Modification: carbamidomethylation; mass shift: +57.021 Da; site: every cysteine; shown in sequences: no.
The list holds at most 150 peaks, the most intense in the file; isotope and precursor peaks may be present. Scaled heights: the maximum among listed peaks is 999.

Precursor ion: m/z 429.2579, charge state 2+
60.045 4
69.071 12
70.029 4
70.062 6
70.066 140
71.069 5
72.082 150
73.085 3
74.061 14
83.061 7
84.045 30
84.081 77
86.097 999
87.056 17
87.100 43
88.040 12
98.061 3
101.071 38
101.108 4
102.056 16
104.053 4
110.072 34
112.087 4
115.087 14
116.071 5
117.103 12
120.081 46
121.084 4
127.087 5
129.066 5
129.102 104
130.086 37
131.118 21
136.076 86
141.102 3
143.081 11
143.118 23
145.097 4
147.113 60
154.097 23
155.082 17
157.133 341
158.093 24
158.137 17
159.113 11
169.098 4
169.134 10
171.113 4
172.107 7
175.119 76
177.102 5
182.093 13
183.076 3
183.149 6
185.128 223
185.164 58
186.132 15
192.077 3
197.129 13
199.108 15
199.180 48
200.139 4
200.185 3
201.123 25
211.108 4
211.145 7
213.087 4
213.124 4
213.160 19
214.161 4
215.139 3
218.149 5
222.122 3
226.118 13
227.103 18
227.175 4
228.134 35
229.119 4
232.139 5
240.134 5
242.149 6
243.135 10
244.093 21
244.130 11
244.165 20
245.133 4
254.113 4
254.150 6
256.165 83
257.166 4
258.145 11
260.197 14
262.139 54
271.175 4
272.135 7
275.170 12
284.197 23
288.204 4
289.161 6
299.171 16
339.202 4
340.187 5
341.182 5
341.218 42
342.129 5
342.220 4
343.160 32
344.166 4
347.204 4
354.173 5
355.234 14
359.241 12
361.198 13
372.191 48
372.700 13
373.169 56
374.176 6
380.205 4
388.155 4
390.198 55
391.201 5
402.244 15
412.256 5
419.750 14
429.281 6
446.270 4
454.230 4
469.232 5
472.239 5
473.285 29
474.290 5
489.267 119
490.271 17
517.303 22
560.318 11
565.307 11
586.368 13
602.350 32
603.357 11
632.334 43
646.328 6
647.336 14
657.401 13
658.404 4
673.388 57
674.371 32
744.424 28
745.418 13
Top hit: LAAIVQDK - 0.99
Mods: none
Chemical formula: C38H68N10O12
Monoisotopic mass: 856.5018 Da
Precursor mass error: -0.7 ppm
Intensity explained: 69%
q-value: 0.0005
Neutral mass: 856.501 Da
Peaks accounted for: 86.097: Imm-L/I, 157.133: a2, 185.128: b2, 72.082: Imm-V, 489.267: y4, 129.102: y1-H2O, 256.165: b3, 84.081: Imm-K-NH3, 147.113: y1, 185.164: int IV-CO, 673.388: y6, 373.169: y3-NH3, 390.198: y3, 262.139: y2, 372.191: y3-H2O, 87.100: Imm-L/I M+1, 341.218: int IVQ, 101.071: Imm-Q, 130.086: y1-NH3, 228.134: int VQ, 343.160: int VQD, 602.350: y5, 84.045: Imm-Q-NH3, 744.424: y7, 284.197: int AIV, 244.093: int QD, 213.160: int IV, 158.137: a2 M+1, 490.271: y4 M+1, 186.132: b2 M+1, 115.087: int AA-CO, 355.234: int AAIV, 88.040: Imm-D, 143.081: int AA, 603.357: y5 M+1, 244.130: y2-H2O, 374.176: y3-NH3 M+1, 472.239: y4-NH3, 391.201: y3 M+1, 412.256: int AIVQ, 200.139: int VQ-CO, 245.133: y2-H2O M+1, 344.166: int VQD M+1, 342.220: int IVQ M+1, 257.166: b3 M+1, 101.108: Imm-K, 214.161: int IV M+1, 73.085: Imm-V M+1
Probably mixed in: IIDAVATR (2+, m/z 429.76): 175.119: y1, 227.175: b2, 347.204: y3, 446.270: y4, 632.334: y6, 745.418: y7

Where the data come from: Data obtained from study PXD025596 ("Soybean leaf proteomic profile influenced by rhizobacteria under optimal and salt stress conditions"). Sample species: Glycine max. The sample: material: leaf; setting: growth chamber, vermiculite; time: 28 days after planting. Digest: trypsin. The mass spectrometer was Q Exactive HF.